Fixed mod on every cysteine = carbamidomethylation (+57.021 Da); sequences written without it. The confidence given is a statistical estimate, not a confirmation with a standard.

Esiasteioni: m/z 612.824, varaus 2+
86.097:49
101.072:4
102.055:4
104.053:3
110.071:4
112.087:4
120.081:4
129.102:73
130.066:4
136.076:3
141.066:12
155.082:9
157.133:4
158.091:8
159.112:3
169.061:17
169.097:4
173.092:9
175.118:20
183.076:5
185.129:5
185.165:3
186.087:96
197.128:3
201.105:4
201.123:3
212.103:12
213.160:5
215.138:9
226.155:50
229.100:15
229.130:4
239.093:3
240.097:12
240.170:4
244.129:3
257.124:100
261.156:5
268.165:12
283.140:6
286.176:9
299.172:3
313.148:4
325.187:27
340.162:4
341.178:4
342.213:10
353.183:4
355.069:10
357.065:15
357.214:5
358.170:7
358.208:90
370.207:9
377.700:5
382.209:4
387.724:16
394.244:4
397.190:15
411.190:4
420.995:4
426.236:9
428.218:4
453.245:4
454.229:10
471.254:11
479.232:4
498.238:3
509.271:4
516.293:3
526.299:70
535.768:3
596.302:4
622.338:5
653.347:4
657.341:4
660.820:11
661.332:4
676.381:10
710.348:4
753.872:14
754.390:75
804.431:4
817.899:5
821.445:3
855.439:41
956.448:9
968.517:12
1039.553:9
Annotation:
y2 +KN: 261.16
y3 +P: 358.21
y5 +PA: 526.30
y6 +M: 657.34
y7 +P: 754.39
y7^2: 377.70
y8 +T: 855.44
y8^2: 428.22
y9 +L: 968.52
y10 +A: 1039.55
b2 +AN: 186.09
b3 +A: 257.12
b4 +L: 370.21
b5 +T: 471.25
y2-NH3: 244.13
y3-NH3: 341.18
y5-NH3: 509.27
b2-NH3: 169.06
b3-NH3: 240.10
b4-NH3: 353.18
b5-H2O: 453.25
b5-NH3: 454.23
a2: 158.09
a3: 229.13
a4: 342.21
int. AL-CO: 157.13
int. PA: 169.10
int. AL: 185.13
int. LT-H2O: 197.13
int. PM-CO: 201.11
int. LT: 215.14
int. PK: 226.16
int. PM: 229.10
int. ALT-H2O: 268.17
int. ALT: 286.18
int. NAL: 299.17
int. PAPK: 394.24
int. PMPA: 397.19
int. PMPAPK: 622.34
imm L/I: 86.10
imm M: 104.05
Likeliest peptide: ANALTPMPAPKN
Match confidence: 0.99
Molecular formula: C53H89N15O16S
Backbone bonds with an ion: 8 of 11
Source protein: Phosphate-binding protein (CCNA_01583, A0A0H3C9T4)
Protein positions: 335-346

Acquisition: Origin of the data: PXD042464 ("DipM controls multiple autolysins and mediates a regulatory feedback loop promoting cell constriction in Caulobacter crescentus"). In terms of species, the sample is from Caulobacter vibrioides. The protease used was trypsin. Recorded with HCD fragmentation (instrument: Q Exactive Plus).